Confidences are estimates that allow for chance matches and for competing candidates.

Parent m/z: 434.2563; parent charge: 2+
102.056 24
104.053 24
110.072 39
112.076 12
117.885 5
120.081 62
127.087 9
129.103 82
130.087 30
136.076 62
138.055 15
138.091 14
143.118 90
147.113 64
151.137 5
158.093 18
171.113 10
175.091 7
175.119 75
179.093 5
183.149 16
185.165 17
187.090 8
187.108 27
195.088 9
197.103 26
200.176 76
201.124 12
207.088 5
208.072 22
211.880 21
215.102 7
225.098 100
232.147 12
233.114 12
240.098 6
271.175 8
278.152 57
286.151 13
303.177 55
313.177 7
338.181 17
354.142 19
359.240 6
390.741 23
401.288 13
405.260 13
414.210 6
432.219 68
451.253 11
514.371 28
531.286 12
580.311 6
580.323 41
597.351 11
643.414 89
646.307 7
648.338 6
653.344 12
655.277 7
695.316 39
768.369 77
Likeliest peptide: SHQ[+0.9840]LLLR [0.99]
Mods: deamidation on Q3
Chemical formula: C38H66N12O11
Precursor error: +0.7 ppm
Intensity explained: 27%
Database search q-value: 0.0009
Protein match: Proline--tRNA ligase (proS, O31755)
Location: 22-28
Neutral mass: 866.498 Da
Stretches of unproven order: none
Ion assignments:
ion	m/z
immonium H	110.072
y1-NH3	158.093
y1	175.119
a2	197.103
b2-H2O	207.088
b2	225.098
y2-NH3	271.175
b3	354.142
y6++	390.741
y3	401.288
y4	514.371
b5	580.311
y5	643.414

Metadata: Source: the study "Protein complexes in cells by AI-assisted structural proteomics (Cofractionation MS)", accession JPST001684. The sample was sourced from Bacillus subtilis subsp. subtilis str. 168. Sample details: strain: 168. Proteolysis: trypsin. Acquisition instrument: Q Exactive.